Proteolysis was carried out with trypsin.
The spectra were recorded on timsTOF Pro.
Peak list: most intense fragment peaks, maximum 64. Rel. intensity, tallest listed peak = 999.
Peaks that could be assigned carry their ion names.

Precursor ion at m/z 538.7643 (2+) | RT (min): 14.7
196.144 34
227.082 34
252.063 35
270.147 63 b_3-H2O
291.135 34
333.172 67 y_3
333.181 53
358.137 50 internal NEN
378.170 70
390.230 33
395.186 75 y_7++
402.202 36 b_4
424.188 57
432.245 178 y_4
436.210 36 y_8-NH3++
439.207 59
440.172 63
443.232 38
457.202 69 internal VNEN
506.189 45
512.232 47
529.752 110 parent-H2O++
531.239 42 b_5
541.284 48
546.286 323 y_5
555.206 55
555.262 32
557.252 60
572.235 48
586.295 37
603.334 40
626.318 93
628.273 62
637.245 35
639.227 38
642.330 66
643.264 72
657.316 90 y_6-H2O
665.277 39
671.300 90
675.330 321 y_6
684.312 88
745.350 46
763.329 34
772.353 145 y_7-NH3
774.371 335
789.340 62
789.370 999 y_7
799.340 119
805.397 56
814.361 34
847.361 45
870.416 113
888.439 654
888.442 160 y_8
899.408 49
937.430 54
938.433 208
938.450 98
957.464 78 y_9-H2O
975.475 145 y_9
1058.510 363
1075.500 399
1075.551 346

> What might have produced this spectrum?
TSVNENVDAK - high